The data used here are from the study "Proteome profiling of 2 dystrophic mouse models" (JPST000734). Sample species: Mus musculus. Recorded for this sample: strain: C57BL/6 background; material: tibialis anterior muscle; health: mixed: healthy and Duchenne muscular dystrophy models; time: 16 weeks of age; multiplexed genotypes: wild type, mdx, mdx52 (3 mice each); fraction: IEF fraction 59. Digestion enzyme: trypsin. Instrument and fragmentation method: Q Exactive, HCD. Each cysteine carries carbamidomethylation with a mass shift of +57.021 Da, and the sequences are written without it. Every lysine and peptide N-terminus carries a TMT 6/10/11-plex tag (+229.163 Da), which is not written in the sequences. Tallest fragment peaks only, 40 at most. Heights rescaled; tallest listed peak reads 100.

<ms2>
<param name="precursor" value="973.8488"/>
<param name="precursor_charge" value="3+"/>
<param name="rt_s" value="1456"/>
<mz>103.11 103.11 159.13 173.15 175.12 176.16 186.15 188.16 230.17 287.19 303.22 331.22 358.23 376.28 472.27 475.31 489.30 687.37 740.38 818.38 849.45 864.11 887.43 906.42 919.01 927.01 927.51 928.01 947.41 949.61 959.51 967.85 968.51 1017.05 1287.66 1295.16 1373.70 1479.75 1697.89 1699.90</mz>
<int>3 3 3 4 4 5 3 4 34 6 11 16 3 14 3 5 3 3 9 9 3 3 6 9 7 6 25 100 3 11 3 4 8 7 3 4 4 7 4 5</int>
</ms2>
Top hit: TPSAEGDKELKEEGPNSSSNR
Probability correct: 90%
Precursor mass error: +1.9 ppm | Explained intensity: 28% | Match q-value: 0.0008 | Source protein: Transforming, acidic coiled-coil containing protein 2 (Tacc2, E9Q8T1) | Position in protein: 164-184 | Organism: Mus musculus | Stretches of unproven order: P2-D7, K8-E9, L10-E12, G14-N20
Fragment matches:
230.17  tag ion
331.22  b1
303.22  a1
818.38  y8
1017.05  y14++
887.43  b7
967.85  p-H2O+++
1295.16  y20++
175.12  y1
947.41  y9
687.37  b9++